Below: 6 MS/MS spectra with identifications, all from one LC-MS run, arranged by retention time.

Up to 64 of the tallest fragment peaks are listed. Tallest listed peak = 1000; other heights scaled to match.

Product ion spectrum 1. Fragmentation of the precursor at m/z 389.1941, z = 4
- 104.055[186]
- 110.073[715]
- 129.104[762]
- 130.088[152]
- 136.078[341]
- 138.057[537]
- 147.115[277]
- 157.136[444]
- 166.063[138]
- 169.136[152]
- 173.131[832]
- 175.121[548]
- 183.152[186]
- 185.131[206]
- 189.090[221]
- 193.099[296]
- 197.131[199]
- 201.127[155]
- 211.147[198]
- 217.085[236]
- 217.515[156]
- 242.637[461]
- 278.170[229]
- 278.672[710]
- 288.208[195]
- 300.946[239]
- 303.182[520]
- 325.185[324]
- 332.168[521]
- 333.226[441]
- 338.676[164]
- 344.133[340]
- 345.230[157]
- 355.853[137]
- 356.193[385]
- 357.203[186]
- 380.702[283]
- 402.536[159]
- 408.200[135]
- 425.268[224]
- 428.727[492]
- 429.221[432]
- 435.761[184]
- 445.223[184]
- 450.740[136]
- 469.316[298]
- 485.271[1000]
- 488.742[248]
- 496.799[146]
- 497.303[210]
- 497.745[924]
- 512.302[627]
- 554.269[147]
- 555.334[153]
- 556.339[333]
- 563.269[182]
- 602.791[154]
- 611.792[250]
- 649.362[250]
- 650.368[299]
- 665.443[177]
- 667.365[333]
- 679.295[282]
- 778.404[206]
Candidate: LAM[+15.9949]PMSEEHSHLR
Confidence: 90%
Modifications: oxidation on M3
Error: +22.3 ppm
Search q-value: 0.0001
Protein: Phenylalanine--tRNA ligase beta subunit (pheT, A0A1D2L887)
Protein positions: 543-555
Marked peaks:
104.06  immonium M
110.07  immonium H
157.14  a2+
175.12  y1+
185.13  b2+
288.21  y2+
325.19  y5++
332.17  b3+
380.70  y6-H2O++
408.20  y10+++
425.27  y3+
429.22  b4+
445.22  y7-H2O++
488.74  y8-H2O++
497.75  y8++
512.30  y4+
554.27  y9-H2O++
563.27  y9++
602.79  y10-H2O++
611.79  y10++
649.36  y5+
778.40  y6+

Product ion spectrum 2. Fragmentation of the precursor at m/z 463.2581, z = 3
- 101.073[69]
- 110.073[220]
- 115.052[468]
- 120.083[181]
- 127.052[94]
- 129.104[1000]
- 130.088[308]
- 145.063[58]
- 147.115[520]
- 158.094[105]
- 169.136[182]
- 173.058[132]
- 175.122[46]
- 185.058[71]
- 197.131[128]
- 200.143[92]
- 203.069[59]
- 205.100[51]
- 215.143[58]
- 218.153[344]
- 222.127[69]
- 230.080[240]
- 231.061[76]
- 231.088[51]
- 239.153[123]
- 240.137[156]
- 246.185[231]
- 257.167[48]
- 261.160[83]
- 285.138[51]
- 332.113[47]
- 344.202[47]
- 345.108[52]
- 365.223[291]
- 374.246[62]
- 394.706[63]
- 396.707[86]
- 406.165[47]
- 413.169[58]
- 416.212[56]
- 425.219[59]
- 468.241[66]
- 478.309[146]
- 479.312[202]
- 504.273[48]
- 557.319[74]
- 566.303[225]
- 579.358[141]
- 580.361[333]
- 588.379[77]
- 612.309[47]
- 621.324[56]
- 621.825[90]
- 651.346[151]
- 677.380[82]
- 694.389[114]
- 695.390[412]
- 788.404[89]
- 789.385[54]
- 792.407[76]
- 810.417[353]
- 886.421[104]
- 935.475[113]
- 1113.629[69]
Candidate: KQPVFHFEEVK
Confidence: 99%
Modifications: none
Error: +16.5 ppm
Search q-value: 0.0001
Protein: Alpha-acetolactate decarboxylase (budA, A0A1D2KW41)
Protein positions: 148-158
Marked peaks:
101.07  immonium Q
110.07  immonium H
120.08  immonium F
129.10  y1-H2O+
130.09  y1-NH3+
147.12  y1+
239.15  b2-H2O+
240.14  b2-NH3+
246.19  y2+
257.17  b2+
344.20  int(PVF)
394.71  y6++
406.17  int(FEE)
468.24  y7++
504.27  y4+
566.30  y9++
621.32  b10++
621.83  y10-NH3++
651.35  y5+
788.40  y6+
935.48  y7+
Apparently also in the isolation window: GGDDTLFAK, charge 2, m/z 462.23; its peaks: b2+ 115.05, y2+ 218.15, b3+ 230.08, b4+ 345.11, y3+ 365.22, y4+ 478.31, y5+ 579.36, y6+ 694.39

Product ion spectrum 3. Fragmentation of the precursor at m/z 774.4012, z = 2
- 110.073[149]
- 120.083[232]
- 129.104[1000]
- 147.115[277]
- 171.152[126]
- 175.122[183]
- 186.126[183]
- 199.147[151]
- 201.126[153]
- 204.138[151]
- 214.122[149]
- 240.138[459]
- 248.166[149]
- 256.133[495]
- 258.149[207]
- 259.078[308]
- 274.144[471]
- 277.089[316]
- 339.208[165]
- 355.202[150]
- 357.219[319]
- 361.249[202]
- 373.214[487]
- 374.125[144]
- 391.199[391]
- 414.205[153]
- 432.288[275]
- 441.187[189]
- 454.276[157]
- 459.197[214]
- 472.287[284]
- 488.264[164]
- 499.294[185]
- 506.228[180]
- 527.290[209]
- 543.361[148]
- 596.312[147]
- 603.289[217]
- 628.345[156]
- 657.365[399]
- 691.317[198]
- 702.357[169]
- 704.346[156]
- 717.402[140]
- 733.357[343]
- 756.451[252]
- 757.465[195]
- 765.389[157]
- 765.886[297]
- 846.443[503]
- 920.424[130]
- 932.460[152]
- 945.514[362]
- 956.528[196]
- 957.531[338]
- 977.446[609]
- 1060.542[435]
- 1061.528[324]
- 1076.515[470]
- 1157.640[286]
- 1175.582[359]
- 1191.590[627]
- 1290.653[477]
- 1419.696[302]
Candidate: KEVMDVLNIDSER
Confidence: 99%
Modifications: none
Error: +14.0 ppm
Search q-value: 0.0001
Protein: Nitroreductase family protein (ydgI, A0A1D2KAH3)
Protein positions: 166-178
Marked peaks:
175.12  y1+
240.14  b2-H2O+
258.15  b2+
339.21  b3-H2O+
357.22  b3+
391.20  y3+
488.26  b4+
506.23  y4+
603.29  b5+
702.36  b6+
733.36  y6+
765.39  precursor-H2O++
765.89  precursor-NH3++
846.44  y7+
945.51  y8+
1060.54  y9+
1191.59  y10+
1290.65  y11+
1419.70  y12+

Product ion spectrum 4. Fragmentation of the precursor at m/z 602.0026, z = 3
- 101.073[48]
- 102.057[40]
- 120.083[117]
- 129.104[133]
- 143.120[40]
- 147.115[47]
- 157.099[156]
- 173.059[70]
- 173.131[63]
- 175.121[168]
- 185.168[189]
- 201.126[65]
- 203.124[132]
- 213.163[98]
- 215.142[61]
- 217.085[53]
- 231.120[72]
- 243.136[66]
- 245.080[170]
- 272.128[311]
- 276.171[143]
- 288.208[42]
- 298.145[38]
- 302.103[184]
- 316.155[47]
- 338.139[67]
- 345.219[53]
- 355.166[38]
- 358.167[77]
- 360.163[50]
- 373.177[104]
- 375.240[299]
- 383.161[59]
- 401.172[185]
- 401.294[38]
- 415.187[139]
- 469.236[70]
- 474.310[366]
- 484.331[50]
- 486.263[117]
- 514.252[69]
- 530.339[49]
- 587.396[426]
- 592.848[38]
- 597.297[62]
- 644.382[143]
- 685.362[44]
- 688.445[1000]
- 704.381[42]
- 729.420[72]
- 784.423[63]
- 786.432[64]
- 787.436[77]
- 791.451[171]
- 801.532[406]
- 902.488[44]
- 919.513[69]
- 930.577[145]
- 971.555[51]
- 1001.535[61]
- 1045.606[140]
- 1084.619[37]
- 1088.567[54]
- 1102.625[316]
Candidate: LVNKDDVTQFNELLR
Confidence: 99%
Modifications: none
Error: +18.4 ppm
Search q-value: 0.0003
Marked peaks:
101.07  immonium Q
102.06  immonium E
120.08  immonium F
175.12  y1+
185.17  a2+
213.16  b2+
288.21  y2+
401.29  y3+
530.34  y4+
644.38  y5+
685.36  b6+
791.45  y6+
902.49  y7-NH3+
919.51  y7+
Apparently also in the isolation window: VGDELTLVVTR, charge 2, m/z 601.35; its peaks: b2+ 157.10, b3+ 272.13, y2+ 276.17, y3+ 375.24, b4+ 401.17, y4+ 474.31, y5+ 587.40, y6+ 688.45, y7+ 801.53, y8+ 930.58, y9+ 1045.61, y10+ 1102.63

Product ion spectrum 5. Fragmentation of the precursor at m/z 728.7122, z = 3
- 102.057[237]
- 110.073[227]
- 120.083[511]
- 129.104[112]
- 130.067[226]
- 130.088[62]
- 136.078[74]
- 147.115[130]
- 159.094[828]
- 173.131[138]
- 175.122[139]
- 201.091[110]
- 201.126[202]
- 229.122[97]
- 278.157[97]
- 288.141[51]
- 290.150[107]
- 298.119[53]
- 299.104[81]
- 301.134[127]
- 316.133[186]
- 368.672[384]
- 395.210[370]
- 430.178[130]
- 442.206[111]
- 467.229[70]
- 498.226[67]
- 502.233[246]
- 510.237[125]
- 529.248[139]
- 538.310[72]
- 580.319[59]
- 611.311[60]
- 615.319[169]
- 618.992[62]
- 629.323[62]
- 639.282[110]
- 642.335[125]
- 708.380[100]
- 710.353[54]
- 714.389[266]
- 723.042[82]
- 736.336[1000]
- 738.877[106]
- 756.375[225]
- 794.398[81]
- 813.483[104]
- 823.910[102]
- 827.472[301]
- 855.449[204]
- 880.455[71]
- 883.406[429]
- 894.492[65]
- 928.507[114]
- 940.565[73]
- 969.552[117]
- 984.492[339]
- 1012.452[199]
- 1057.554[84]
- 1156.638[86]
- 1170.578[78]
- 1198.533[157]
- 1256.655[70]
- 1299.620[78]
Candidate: DLTHLQPANHYELNLFMK
Confidence: 99%
Modifications: none
Error: +14.4 ppm
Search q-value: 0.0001
Protein: DNA mismatch repair protein MutS (mutS, A0A1D2LYB1)
Protein positions: 237-254
Marked peaks:
102.06  immonium E
110.07  immonium H
120.08  immonium F
129.10  y1-H2O+
130.09  y1-NH3+
136.08  immonium Y
147.12  y1+
201.13  a2+
229.12  b2+
278.16  y2+
467.23  b4+
538.31  y4+
580.32  b5+
618.99  y15+++
708.38  b6+
710.35  b12++
723.04  precursor-NH3+++
738.88  y12++
794.40  y13-NH3++
823.91  b14++
880.46  b15++
894.49  y7+
1057.55  y8+
Apparently also in the isolation window: YHEVLNVEWEFPEDGYR, charge 3, m/z 728.01; its peaks: y1+ 175.12, b2+ 301.13, y3+ 395.21, b3+ 430.18, y4+ 510.24, b4+ 529.25, y5+ 639.28, b5+ 642.34, y6+ 736.34, b6+ 756.38, b7+ 855.45, y7+ 883.41, b8+ 984.49, y8+ 1012.45, b9+ 1170.58, y9+ 1198.53, b10+ 1299.62

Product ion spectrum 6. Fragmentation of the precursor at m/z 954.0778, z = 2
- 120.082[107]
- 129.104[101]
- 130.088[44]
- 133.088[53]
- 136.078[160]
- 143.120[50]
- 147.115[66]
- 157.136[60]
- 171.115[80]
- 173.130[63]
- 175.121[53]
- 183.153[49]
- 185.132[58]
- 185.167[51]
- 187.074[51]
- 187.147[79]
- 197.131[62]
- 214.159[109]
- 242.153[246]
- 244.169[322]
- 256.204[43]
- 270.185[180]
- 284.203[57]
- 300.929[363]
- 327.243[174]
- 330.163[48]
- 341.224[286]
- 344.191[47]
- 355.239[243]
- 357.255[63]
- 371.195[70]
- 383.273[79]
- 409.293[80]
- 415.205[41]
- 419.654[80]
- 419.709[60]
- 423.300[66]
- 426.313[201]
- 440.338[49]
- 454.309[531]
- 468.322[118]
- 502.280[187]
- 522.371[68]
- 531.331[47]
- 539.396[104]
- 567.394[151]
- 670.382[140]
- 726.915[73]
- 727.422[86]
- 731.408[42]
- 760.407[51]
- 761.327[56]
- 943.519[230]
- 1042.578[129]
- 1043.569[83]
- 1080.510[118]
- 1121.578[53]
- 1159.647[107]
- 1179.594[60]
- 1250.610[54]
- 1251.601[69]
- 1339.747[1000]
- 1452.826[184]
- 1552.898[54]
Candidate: AIGLVLPSLQGKLDGAAQR
Confidence: 90%
Modifications: none
Error: +21.5 ppm
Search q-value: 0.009
Protein: Glyceraldehyde-3-phosphate dehydrogenase (gap, A0A2R7ZY66)
Protein positions: 216-234
Marked peaks:
157.14  a2+
175.12  y1+
185.13  b2+
214.16  a3+
242.15  b3+
270.19  int(GLV)
284.20  int(IGL)
327.24  a4+
355.24  b4+
383.27  int(IGLV)
423.30  int(LVLP)
426.31  a5+
454.31  b5+
502.28  y5+
539.40  a6+
567.39  b6+
727.42  y14++
1043.57  y10+
1552.90  y15+

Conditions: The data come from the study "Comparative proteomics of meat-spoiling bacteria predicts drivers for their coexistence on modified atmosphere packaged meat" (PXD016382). Five meat-spoiling bacteria (Brochothrix thermosphacta and four lactic acid bacteria of the genera Carnobacterium and Leuconostoc) were grown in a meat simulation medium under constant aeration with air, 100% N2, 30% CO2/70% O2 or 30% CO2/70% N2. The study asks how oxygen and carbon dioxide reshape each species' proteome, using label-free quantitative proteomics of exponential-phase cells from triplicate cultures. Recorded for this sample: material: bacterial cells; medium: meat simulation medium; time: exponential growth phase. Proteins were subjected to digestion with trypsin. The mass spectrometer used was Q Exactive HF-X, with HCD as the fragmentation method.